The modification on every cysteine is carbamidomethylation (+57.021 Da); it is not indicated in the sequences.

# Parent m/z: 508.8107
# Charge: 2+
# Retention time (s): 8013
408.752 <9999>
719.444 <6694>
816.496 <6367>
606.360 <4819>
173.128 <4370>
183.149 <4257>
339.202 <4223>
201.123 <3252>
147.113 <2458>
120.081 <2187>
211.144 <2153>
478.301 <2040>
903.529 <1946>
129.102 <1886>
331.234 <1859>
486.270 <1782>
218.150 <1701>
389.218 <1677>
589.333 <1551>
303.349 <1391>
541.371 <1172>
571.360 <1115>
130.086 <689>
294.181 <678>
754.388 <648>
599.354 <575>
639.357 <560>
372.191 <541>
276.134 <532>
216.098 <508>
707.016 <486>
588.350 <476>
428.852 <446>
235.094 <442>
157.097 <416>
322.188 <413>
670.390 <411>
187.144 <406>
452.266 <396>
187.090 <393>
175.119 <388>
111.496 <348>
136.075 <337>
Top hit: ISPLQFLAK [0.99]
PTMs: none; Chemical formula: C49H81N11O12; Calculated mass: 1015.6066 Da; Source protein: Saccharopine dehydrogenase (lys, B9L7P1); Residues: 283-291; Observed mass: 1015.607 Da; Order not fixed by the main ion series: none
Peak labels: 408.752 -> y7(2+), 719.444 -> y6, 816.496 -> y7, 606.360 -> y5, 173.128 -> a2, 183.149 -> internal PL-CO, 339.202 -> internal PLQ, 201.123 -> b2, 147.113 -> y1, 120.081 -> Imm-F, 211.144 -> internal PL, 478.301 -> y4, 903.529 -> y8, 129.102 -> y1-H2O, 331.234 -> y3, 486.270 -> internal PLQF, 218.150 -> y2, 389.218 -> internal LQF, 589.333 -> y5-NH3, 130.086 -> y1-NH3, 599.354 -> internal PLQFL, 276.134 -> internal QF, 670.390 -> internal PLQFLA, 452.266 -> y8(2+)

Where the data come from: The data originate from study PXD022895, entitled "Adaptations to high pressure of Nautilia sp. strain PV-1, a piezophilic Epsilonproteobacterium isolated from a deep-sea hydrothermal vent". The sample comes from Nautilia sp. PV-1. The sample: strain: PV-1; material: cells; genome: NZ_CP026530. Protein cleavage by trypsin. MS instrument: Q Exactive HF.